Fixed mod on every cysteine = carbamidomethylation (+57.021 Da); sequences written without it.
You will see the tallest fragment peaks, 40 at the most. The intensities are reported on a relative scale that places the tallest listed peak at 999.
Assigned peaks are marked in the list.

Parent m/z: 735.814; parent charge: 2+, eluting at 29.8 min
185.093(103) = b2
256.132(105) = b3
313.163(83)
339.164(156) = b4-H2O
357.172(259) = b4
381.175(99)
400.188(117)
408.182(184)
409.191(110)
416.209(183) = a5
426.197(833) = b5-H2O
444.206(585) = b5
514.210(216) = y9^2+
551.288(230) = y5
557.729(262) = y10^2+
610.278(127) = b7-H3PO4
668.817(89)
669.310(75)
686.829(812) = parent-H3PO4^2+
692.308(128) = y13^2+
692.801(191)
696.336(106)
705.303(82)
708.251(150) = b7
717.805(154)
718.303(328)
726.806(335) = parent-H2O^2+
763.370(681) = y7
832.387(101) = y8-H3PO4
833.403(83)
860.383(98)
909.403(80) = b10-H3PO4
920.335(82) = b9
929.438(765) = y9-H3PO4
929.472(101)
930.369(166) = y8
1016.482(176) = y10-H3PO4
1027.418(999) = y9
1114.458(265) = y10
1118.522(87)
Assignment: SPATSPS[Phospho]PDSAAFR [very high]
Mods: phosphorylation on S7 | Formula: C59H92N17O25P | Monoisotopic mass: 1469.6188 Da | Cleavages seen: 8 of 13 | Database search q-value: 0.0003 | Protein's organism: Homo sapiens | Precursor neutral mass: 1469.613 Da | Specificity: one end was not made by the enzyme | Order not shown by the fragments: P8-D9, S10-R14

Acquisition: The sample was obtained from Homo sapiens. The enzyme used for digestion was trypsin. The instrument in this experiment was autoflex.